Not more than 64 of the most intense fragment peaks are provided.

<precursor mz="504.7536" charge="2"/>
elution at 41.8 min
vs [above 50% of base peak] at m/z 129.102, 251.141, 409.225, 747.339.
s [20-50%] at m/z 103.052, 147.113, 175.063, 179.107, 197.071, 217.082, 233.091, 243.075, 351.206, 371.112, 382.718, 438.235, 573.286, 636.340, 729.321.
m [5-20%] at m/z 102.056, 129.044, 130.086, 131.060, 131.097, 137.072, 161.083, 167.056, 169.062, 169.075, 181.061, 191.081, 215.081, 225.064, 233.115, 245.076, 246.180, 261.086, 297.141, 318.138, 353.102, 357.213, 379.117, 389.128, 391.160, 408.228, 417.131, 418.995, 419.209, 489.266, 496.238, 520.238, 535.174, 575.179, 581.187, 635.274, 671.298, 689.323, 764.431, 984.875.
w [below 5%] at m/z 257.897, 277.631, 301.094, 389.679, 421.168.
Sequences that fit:
  DEKFDQVK (high, 99%)
Formula: C44H69N11O16
Precursor mass error: +0.3 ppm
Matched intensity: 28%
Backbone bonds with an ion: 6 of 7
Observed mass: 1007.493 Da
Stretches of unproven order: D1-E2
Annotation:
102.056	imm(E)
129.102	y1-H2O
130.086	y1-NH3
147.113	y1
217.082	a2
245.076	b2
246.180	y2
318.138	b5++
357.213	y3-NH3
382.718	y6++
391.160	internal-FDQ
438.235	y7-H2O++
489.266	y4
496.238	precursor-NH3++
520.238	b4
635.274	b5
636.340	y5
764.431	y6

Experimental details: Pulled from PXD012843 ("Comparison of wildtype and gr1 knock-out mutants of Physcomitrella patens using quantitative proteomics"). Derived from Physcomitrium patens. The study asks how loss of the plastid/mitochondrial glutathione reductase GR1 affects the moss proteome and redox balance. Wild-type background (redox sensor line) and gr1 knockout protonema were metabolically labelled with 15N and mixed, under low light or after 1 h of high light, with one label swap per light condition. Sample conditions: material: protonema; treatment: low light; mixed genotypes: wild type background (plastid roGFP2 sensor line) and gr1 knockout. Digested with trypsin. Instrument: Q Exactive (fragmentation by HCD).